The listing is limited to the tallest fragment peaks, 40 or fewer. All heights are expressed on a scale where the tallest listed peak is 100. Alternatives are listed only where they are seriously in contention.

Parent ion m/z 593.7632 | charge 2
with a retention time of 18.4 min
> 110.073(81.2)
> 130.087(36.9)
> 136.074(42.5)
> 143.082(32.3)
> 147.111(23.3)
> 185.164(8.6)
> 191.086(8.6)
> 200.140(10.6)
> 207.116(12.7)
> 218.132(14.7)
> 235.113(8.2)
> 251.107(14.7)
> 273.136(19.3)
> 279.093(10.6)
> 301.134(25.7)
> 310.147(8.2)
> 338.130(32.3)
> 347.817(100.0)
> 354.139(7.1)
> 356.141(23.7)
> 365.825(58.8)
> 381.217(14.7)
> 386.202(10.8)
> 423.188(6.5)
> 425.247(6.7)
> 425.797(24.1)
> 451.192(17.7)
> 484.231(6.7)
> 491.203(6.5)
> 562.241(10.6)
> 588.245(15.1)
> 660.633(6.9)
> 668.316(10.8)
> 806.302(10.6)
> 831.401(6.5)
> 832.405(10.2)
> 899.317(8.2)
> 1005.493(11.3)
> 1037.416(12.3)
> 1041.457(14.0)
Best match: SMHYATDYAK
Conf.: good, 90%
Not ruled out: none
PTMs: none
Chemical formula: C52H75N13O17S
Calculated mass: 1185.5125 Da
Mass error: -0.5 ppm
Intensity explained: 38%
Bond coverage: 4 of 9
Order not shown by the fragments: S1-H3, A5-D7, Y8-A9
Assigned peaks:
mz,ion
110.07,imm. H
130.09,y1-NH3
136.07,imm. Y
147.11,y1
191.09,a2
200.14,y2-H2O
338.13,b3-H2O
356.14,b3
381.22,y3
668.32,y6
806.30,b7
831.40,y7

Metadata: Material from Corynebacterium glutamicum ATCC 13032 was analysed. The study examines how the soil bacterium Corynebacterium glutamicum adjusts its proteome to iron limitation during growth in glucose minimal medium. Wild-type cells were grown with regular (36 µM) or low (1 µM) iron in biological triplicates, with technical replicates, and harvested in late exponential phase. They were analysed by shotgun nanoLC-MS/MS and SWATH-MS quantification. The sample: strain: ATCC 13032; genotype: wild type; material: cells; medium: glucose minimal medium; time: late exponential phase; treatment: regular iron; dose: 36 µM iron. Digested with trypsin. Instrument for these spectra: TripleTOF 6600.